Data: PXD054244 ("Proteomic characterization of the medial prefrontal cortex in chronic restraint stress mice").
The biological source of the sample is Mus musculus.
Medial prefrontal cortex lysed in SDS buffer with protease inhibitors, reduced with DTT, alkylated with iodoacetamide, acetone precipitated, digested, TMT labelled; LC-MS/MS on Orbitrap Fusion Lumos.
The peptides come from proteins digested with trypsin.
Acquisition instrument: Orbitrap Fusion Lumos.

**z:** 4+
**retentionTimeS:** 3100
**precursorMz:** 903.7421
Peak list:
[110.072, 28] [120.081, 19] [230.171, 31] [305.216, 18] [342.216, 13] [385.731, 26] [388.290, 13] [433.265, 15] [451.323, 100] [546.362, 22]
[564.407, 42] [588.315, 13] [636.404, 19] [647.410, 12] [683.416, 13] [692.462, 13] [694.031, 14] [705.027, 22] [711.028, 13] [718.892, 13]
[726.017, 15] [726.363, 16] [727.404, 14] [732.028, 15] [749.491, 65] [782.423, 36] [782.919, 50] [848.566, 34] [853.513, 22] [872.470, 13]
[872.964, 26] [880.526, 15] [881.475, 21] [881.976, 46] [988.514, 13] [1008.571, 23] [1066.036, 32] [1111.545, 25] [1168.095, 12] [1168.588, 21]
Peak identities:
110.072: imm. H
305.216: tag ion
342.216: b3(2+)
385.731: b4(2+)
433.265: b5-H2O(2+)
451.323: y1
546.362: b2
564.407: y2
683.416: b3
692.462: y3
749.491: y4
782.423: b11(2+)
782.919: b11(2+) M+1
848.566: y5
872.470: b13-H2O(2+)
872.964: b13-NH3(2+)
881.475: b13(2+)
Sequence: (tmtpro)-IQHSITAQDHQPTPDSC(cam)IISMVVGQLK(tmtpro) [90%]
Mods: a TMTpro tag on the N-terminus, carbamidomethylation on C17 and a TMTpro tag on K27 | Calculated monoisotopic mass: 3610.9097 Da | Cleavages seen: 10 of 26 | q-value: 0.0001 | Residues the ladder does not order: I1-Q2, I5-Q11, P12-T13, P14-V22